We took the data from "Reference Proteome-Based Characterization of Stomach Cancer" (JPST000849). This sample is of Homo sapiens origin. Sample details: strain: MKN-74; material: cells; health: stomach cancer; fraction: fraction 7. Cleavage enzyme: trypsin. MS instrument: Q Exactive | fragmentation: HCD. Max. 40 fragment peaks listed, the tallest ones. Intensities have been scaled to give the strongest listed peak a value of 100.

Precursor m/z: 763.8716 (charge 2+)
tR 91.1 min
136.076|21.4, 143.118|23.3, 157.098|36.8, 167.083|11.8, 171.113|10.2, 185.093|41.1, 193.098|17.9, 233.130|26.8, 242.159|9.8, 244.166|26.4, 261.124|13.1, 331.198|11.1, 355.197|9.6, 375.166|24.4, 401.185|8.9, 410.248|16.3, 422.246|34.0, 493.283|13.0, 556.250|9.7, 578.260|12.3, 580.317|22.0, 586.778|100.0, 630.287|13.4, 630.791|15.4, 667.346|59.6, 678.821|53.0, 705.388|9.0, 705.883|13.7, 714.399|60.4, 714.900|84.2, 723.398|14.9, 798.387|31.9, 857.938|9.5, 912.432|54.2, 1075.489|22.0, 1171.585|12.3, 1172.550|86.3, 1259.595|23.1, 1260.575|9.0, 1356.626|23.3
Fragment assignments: y4 = 422.246, y5 +A = 493.283, y6 +S = 580.317, y7 +S = 667.346, y8 +M = 798.387, y9 +N = 912.432, y10 +Y = 1075.489, y11 +P = 1172.550, y11^2 = 586.778, y12^2 +S = 630.287, y13 +P = 1356.626, y13^2 = 678.821, b2 +GL = 171.113, b4 +PS = 355.197, y11-17^2 = 578.260, a2 = 143.118, internal PS-28 = 157.098, internal PS-18 = 167.083, internal PS = 185.093, internal PY-28 = 233.130, internal PY = 261.124, internal PYN = 375.166, Imm-Y = 136.076, y12^2 13C = 630.791
Assignment: GLPSPYNMSSAPGSR[Label:13C(6)]
ID confidence: very strong
Lower-ranked matches: none in contention
Modified residues: a heavy SILAC label on R15; Chemical formula: C58[13C]6H101N19O22S; Precursor error: -0.3 ppm; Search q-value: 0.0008; From protein: Desmoplakin (DSP, P15924); Position in protein: 2812-2826; Organism: Homo sapiens; Observed mass: 1525.729 Da; Residues the ladder does not order: G1-L2, P12-R15